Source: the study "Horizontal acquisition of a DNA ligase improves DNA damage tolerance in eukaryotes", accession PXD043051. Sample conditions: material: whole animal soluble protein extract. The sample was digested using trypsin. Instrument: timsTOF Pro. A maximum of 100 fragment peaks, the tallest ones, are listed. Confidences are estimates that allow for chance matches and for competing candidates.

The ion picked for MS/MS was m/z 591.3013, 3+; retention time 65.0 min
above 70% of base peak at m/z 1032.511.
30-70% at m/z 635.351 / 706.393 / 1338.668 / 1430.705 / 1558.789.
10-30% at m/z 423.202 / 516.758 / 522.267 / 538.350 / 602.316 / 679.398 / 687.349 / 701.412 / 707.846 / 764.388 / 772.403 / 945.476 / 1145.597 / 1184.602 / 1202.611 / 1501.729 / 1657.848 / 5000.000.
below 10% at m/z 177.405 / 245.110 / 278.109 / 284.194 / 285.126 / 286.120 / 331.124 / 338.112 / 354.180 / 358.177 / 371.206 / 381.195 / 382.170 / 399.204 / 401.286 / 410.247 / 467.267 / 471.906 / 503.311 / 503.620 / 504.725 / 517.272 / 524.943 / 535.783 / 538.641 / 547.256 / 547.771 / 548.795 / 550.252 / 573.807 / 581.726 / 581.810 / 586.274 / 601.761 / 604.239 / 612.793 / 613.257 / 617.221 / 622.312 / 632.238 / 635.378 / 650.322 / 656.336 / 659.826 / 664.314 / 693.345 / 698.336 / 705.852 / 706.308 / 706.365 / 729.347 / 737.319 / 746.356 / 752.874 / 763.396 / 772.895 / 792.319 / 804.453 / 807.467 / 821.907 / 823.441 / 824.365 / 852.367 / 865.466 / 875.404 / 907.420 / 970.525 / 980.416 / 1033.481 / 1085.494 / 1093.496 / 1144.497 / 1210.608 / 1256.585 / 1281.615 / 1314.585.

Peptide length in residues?
It contains 16 residues.

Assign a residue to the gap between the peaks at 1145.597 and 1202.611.
It works out to 57.014, which fits glycine (G) (residue mass 57.021).

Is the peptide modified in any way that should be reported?
No, there is none to report.

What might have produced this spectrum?
DILGGNGISDEYHIIR
Estimated confidence: firm, 99%
Close rivals: none

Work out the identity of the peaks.
- 401.286: y3
- 538.350: y4
- 701.412: y5
- 945.476: y7
- 1032.511: y8
- 516.758: y8 2+
- 1145.597: y9
- 1202.611: y10
- 687.349: y12 2+
- 1430.705: y13
- 772.403: y14 2+
- 1184.602: y10-H2O
- 650.322: y11-NH3 2+
- 763.396: y14-H2O 2+

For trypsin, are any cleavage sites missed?
The peptide contains none.

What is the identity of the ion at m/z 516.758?
m/z 516.758 corresponds to y8 2+, i.e. the last 8 residues (SDEYHIIR), charge 2+.